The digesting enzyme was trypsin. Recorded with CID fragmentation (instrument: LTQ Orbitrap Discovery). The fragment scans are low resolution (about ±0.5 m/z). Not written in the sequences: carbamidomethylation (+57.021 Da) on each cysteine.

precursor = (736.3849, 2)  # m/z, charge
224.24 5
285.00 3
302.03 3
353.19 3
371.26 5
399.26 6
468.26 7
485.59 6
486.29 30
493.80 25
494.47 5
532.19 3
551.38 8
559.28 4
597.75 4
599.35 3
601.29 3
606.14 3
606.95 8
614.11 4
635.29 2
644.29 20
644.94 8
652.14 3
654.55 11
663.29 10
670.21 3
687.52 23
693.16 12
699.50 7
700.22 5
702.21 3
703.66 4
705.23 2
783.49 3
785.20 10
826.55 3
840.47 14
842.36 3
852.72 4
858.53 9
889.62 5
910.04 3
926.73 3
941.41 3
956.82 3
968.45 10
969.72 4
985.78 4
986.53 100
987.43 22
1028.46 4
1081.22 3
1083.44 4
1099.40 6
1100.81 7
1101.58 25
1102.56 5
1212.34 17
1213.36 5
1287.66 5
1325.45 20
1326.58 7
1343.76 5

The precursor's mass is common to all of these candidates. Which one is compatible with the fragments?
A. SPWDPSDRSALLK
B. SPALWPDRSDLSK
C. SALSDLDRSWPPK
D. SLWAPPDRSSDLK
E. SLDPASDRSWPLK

A; SPWDPSDRSALLK.

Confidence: 99%
What each peak is: b3-18 353.19, b3 371.26, b4-18 468.26, b4 486.29, y9^2+ 493.80, y10^2+ 551.38, b11^2+ 606.95, y11^2+ 644.29, b6-18 652.14, b12^2+ 663.29, b6 670.21, y6 687.52, y12^2+ 693.16, b7 785.20, y8 889.62, b8 941.41, y9-18 968.45, y9 986.53, y9 isotope 987.43, b9 1028.46, y10-18 1083.44, b10 1099.40, y10 1101.58, y10 isotope 1102.56, b11 1212.34, b11 isotope 1213.36, y11 1287.66, b12 1325.45, b12 isotope 1326.58